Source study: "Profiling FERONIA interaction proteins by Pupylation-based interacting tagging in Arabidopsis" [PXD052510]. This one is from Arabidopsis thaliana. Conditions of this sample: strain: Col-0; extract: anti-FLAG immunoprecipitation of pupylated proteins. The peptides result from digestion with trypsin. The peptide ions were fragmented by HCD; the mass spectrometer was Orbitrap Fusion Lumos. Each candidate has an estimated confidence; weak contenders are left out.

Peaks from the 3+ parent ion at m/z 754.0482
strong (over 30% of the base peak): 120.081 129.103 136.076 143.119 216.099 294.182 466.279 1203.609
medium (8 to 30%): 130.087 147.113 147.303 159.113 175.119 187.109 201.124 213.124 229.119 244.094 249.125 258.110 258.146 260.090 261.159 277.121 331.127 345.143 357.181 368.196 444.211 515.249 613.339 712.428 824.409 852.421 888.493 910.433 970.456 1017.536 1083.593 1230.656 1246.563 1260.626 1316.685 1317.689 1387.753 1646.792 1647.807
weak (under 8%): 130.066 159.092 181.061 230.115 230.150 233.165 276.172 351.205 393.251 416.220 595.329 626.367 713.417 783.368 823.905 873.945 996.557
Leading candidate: (cam)-ISQEVSGDALGEEFKGYVFK
P(correct): 35%
Other candidates: (cam)-LSQEVSGDALGEEFKGYVFK - 35%; none of these - 30%
I/L variants: identical fragment masses.
Measured neutral mass: 2259.123 Da
Peak labels (top candidate):
120.081  Imm-F
129.103  y1-H2O
130.087  y1-NH3
136.076  Imm-Y
143.119  a1
147.113  y1
159.113  int VS-CO
187.109  int VS
201.124  int EV-CO
216.099  int SQ
229.119  int EV
230.115  int QE-CO
230.150  a2
244.094  int GDA
249.125  int EF-CO
258.110  int QE
258.146  b2
260.090  int SGD
276.172  y2-H2O
277.121  int EF
294.182  y2
331.127  int SGDA
345.143  int SQE
357.181  int QEV
368.196  b3-H2O
393.251  y3
444.211  int SQEV
515.249  b4
613.339  y5
823.905  y15^2
824.409  b15^2
888.493  y7
1017.536  y8
1203.609  y10
1316.685  y11
1317.689  y11 isotope
1387.753  y12
1646.792  y15
1647.807  b15